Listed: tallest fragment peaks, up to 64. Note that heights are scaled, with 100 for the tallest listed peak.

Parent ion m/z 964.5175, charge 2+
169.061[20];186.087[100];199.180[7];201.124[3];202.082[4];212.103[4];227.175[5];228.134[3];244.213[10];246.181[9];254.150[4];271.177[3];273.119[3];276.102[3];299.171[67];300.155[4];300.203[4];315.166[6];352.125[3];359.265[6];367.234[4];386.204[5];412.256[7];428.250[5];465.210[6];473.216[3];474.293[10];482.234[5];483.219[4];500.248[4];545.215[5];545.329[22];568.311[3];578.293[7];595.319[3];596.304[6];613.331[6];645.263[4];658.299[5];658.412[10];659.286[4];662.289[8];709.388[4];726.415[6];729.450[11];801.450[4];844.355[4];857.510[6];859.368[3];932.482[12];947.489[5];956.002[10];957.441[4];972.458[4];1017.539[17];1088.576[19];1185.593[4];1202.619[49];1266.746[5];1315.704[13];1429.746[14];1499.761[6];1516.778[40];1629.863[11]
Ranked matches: {"GQIISNINAC(cam)QAIADIVK": 0.99}
Formula: C82H142N24O27S | Theoretical neutral mass: 1927.0197 Da | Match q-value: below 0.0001 | Observed mass: 1927.020 Da
Peak assignments:
169.061[20] (b(2)-NH3);186.087[100] (b(2));199.180[7] (int. II-CO);201.124[3] (int. IS);202.082[4] (int. SN);212.103[4] (n/a);227.175[5] (int. II);228.134[3] (int. NI);244.213[10] (n/a);246.181[9] (y(2));254.150[4] (n/a);271.177[3] (a(3));273.119[3] (n/a);276.102[3] (n/a);299.171[67] (b(3));300.155[4] (int. IAD);300.203[4] (n/a);315.166[6] (int. ISN);352.125[3] (n/a);359.265[6] (y(3));367.234[4] (n/a);386.204[5] (n/a);412.256[7] (b(4));428.250[5] (int. IISN);465.210[6] (n/a);473.216[3] (int. C(cam)QAI);474.293[10] (y(4));482.234[5] (n/a);483.219[4] (n/a);500.248[4] (n/a);545.215[5] (n/a);545.329[22] (y(5));568.311[3] (n/a);578.293[7] (n/a);595.319[3] (b(6)-H2O);596.304[6] (b(6)-NH3);613.331[6] (b(6));645.263[4] (n/a);658.299[5] (n/a);658.412[10] (y(6));659.286[4] (n/a);662.289[8] (n/a);709.388[4] (b(7)-NH3);726.415[6] (b(7));729.450[11] (y(7));801.450[4] (n/a);844.355[4] (n/a);857.510[6] (y(8));859.368[3] (n/a);932.482[12] (n/a);947.489[5] (n/a);956.002[10] (parent-NH3^2);957.441[4] (n/a);972.458[4] (n/a);1017.539[17] (y(9));1088.576[19] (y(10));1185.593[4] (y(11)-NH3);1202.619[49] (y(11));1266.746[5] (n/a);1315.704[13] (y(12));1429.746[14] (y(13));1499.761[6] (y(14)-NH3);1516.778[40] (y(14));1629.863[11] (y(15))

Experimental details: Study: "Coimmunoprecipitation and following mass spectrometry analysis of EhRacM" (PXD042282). Organism: Entamoeba histolytica HM-1:IMSS. Experimental condition: strain: HM-1:IMSS; material: trophozoites; genotype: empty vector (pEhEx-HA mock); treatment: DSP crosslinking; medium: BIS medium; extract: anti-HA co-immunoprecipitation eluate. Digestion was done with trypsin. Instrument for these spectra: Orbitrap Fusion Lumos.